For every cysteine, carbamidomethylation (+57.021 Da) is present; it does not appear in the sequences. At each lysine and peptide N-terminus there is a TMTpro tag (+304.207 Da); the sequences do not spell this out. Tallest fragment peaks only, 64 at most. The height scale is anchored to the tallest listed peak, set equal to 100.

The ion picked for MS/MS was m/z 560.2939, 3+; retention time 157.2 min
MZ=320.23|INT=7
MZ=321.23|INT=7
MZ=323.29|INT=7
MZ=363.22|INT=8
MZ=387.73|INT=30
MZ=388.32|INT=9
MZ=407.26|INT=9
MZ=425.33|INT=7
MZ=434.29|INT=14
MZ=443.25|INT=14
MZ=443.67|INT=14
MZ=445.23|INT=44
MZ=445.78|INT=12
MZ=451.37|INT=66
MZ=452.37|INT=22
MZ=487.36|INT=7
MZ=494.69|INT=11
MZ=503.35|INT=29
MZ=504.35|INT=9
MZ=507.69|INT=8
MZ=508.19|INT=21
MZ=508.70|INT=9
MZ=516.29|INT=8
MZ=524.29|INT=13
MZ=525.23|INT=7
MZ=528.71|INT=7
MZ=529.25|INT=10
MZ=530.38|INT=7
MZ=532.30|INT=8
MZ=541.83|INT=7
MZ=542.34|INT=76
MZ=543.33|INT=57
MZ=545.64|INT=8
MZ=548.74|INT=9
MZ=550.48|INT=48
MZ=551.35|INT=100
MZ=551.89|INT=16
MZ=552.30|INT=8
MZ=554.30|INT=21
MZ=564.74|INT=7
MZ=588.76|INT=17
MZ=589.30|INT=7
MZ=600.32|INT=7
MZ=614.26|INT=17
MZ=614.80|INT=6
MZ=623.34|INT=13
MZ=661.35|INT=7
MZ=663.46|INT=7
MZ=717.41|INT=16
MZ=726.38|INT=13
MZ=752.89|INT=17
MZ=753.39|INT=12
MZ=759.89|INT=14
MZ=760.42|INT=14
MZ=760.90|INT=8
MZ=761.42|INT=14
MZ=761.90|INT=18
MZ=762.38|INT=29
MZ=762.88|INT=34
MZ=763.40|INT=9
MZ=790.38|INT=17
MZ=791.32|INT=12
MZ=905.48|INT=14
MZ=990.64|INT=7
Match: ELNEDRDSGIAR
Posterior probability: 99%
Not ruled out: none
Chemical formula: C62[13C]7H116N20[15N]2O26
Monoisotopic mass: 1677.8607 Da
Error: -0.5 ppm
Bond coverage: 7 of 11
Protein match: Folliculin-interacting protein 1 (FNIP1, Q8TF40)
Position in protein: 247-258
Protein's organism: Homo sapiens
Explained peaks:
m/z 503.35: y5
m/z 387.73: y7^2 +RD
m/z 445.23: y8^2 +D
m/z 434.29: b1 +E
m/z 661.35: b3 +LN
m/z 790.38: b4 +E
m/z 905.48: b5 +D
m/z 588.76: b7^2 +RD
m/z 717.41: b10^2 +SGI
m/z 752.89: b11^2 +A
m/z 600.32: y6-H2O
m/z 623.34: y11^2 or b8-H2O^2
m/z 504.35: y5+i

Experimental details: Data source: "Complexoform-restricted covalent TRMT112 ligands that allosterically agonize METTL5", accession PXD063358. The specimen is from Homo sapiens. Recorded for this sample: strain: Ramos; material: cells; extract: streptavidin enrichment of probe-labelled proteins (protein-directed ABPP); method: TMT multiplex, MS3, Orbitrap; multiplexed conditions: DMSO or competitors FWG-1A, FWG-1B, FWG-2A, FWG-2B (50 µM, 3 h) followed by alkyne probes FWG-3A, FWG-3B, FWG-4A, FWG-4B (10 µM, 1 h); fraction: 02. Enzyme used for proteolysis: trypsin. Spectra were acquired by CID fragmentation. Fragments were measured at unit resolution, so match them within 0.5 m/z.